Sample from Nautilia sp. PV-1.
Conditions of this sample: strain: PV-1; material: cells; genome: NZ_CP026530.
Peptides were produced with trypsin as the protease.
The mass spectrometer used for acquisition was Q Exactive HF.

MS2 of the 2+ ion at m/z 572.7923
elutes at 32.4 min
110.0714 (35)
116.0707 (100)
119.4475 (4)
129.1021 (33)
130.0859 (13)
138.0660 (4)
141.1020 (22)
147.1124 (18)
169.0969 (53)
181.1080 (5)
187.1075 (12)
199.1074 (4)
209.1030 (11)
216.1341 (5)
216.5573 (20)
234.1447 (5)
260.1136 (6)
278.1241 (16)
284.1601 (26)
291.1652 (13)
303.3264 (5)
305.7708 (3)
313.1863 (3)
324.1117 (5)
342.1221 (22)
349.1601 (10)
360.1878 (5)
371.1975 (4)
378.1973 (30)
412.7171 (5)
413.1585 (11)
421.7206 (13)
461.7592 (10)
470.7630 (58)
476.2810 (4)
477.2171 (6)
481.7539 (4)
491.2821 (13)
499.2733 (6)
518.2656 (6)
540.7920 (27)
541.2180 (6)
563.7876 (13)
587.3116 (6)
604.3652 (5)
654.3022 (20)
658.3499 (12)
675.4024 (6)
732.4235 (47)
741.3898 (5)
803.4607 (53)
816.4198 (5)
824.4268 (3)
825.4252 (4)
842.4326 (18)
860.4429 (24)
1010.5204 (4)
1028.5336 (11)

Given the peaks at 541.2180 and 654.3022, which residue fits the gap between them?
Gap 113.0842: leucine or isoleucine (L/I), residue mass 113.0841.

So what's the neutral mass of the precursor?
1143.570 Da [(m/z − 1.00728) × 2].

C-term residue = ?
Lysine, i.e. K.

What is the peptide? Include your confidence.
M(ox)GHAGAIISGSK (99%)

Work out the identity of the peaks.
{"y_1": 147.1124, "y_2": 234.1447, "y_3": 291.1652, "y_4": 378.1973, "y_5": 491.2821, "y_6": 604.3652, "y_7": 675.4024, "y_8": 732.4235, "y_9": 803.4607, "y_10 2+": 470.7630, "y_11 2+": 499.2733, "b_3": 342.1221, "b_4": 413.1585, "b_6": 541.2180, "b_7": 654.3022, "y_1-H2O": 129.1021, "y_1-NH3": 130.0859, "y_2-H2O": 216.1341, "y_4-H2O": 360.1878, "y_10-H2O 2+": 461.7592, "b_3-CH4SO": 278.1241, "b_3-H2O": 324.1117, "b_4-CH4SO": 349.1601, "b_6-CH4SO": 477.2171, "precursor-CH4SO 2+": 540.7920, "precursor-H2O 2+": 563.7876, "internal-HA-CO": 181.1080, "internal-HA": 209.1030, "internal-AGAI": 313.1863, "H immonium": 110.0714}

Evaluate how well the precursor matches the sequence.
Taking 572.7926 as the calculated m/z, the error equals -0.5 ppm.